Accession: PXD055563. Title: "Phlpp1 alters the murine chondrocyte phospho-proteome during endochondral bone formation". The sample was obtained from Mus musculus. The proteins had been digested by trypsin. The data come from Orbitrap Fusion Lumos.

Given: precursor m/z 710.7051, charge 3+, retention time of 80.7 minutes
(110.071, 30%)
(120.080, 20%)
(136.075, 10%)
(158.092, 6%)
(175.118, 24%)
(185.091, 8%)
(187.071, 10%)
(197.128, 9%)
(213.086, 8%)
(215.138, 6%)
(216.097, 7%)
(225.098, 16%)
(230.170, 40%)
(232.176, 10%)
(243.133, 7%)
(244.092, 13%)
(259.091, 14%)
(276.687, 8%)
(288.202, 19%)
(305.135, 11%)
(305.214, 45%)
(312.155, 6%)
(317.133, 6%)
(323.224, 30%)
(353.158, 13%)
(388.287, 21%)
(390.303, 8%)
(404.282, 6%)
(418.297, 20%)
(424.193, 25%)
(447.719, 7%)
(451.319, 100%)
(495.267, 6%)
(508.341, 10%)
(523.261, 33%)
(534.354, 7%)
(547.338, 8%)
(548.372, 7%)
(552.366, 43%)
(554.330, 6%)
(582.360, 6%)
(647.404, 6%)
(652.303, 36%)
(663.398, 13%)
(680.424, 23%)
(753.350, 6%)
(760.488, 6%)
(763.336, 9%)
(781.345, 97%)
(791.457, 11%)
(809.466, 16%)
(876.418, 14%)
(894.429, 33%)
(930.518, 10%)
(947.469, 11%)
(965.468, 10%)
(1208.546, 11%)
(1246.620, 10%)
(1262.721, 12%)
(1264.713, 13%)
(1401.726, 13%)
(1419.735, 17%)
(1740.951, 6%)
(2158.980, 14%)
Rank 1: HSQAVEELADQLEQTK[TMTpro], probability 0.99
Modified residues: a TMTpro tag on K16; Precursor mass error: +0.4 ppm; Matched intensity: 61%; Bond coverage: 13 of 15; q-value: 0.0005; Organism: Mus musculus; Precursor neutral mass: 2129.093 Da; Residues the ladder does not order: H1-S2, D10-Q11
Matched peaks: y1 at 451.319, b7 at 781.345, intact tag at 305.214, y2 at 552.366, b6 at 652.303, b5 at 523.261, b8 at 894.429, immonium H at 110.071, b4 at 424.193, y3 at 680.424, y4 at 809.466, b2 at 225.098, b8-H2O at 876.418, internal-EE at 259.091, internal-DQ at 244.092, y3-NH3 at 663.398, b3 at 353.158, b11 at 1208.546, y4-H2O at 791.457, b9 at 965.468, internal-AD at 187.071, b7-H2O at 763.336, y2 2+ at 276.687, y2-H2O at 534.354, internal-SQ at 216.097, b8 2+ at 447.719, internal-EL at 243.133, a5 at 495.267, internal-EL-CO at 215.138, a7 at 753.350